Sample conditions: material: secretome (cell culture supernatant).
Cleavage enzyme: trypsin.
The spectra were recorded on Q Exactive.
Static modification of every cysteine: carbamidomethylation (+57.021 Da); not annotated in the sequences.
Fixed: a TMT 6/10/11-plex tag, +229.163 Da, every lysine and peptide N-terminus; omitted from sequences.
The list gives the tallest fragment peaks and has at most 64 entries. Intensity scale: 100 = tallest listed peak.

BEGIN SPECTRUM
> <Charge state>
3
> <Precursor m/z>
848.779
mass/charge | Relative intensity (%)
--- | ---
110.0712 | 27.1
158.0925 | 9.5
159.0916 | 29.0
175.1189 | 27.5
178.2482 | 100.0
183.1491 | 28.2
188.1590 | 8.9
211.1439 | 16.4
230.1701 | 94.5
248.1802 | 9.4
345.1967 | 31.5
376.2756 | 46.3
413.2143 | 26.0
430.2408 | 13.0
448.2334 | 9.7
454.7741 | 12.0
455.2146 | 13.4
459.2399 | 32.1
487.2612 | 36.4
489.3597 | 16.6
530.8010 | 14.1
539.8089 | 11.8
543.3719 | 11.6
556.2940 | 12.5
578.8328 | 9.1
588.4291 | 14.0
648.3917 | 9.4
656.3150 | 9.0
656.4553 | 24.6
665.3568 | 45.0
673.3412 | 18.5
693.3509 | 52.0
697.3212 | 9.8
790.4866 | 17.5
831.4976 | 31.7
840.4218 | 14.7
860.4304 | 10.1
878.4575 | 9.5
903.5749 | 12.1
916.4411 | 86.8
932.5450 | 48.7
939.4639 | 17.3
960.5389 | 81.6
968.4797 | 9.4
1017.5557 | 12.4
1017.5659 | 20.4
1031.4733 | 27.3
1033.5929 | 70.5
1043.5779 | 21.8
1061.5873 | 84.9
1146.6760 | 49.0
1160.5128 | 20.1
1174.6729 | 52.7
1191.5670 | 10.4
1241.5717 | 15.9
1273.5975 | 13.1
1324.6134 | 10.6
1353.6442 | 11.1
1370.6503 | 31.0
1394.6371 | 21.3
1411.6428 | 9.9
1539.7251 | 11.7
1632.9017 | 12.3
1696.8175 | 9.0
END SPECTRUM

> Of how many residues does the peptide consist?
It contains 18 residues.

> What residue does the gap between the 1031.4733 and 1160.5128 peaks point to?
Subtraction gives 129.0395, which matches the residue mass of glutamate (E) (129.0426).

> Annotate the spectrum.
230.1701 = cleaved tag, 916.4411 = y8, 1061.5873 = b5, 960.5389 = b4, 1033.5929 = a5, 1174.6729 = b6, 1146.6760 = a6, 932.5450 = a4, 487.2612 = y5, 831.4976 = b3, 345.1967 = b1, 1370.6503 = y12, 159.0916 = W immonium, 183.1491 = internal LP-CO, 175.1189 = y1, 1031.4733 = y9, 413.2143 = y4-NH3, 1043.5779 = b5-H2O, 1160.5128 = y10, 673.3412 = y6, 211.1439 = internal LP, 455.2146 = internal PLED, 1273.5975 = y11, 430.2408 = y4, 158.0925 = y1-NH3, 578.8328 = b6-H2O 2+, 656.3150 = y6-NH3

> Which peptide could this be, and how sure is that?
DKEETLPLEDGWWGPGTR
How sure: secure, 99%
Runners-up: nothing close

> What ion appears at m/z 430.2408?
The signal at m/z 430.2408 is annotated y4: the last 4 residues (PGTR), charge 1+.

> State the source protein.
Epoxide hydrolase 1 (EPHX1, P07099), residues 22 to 39.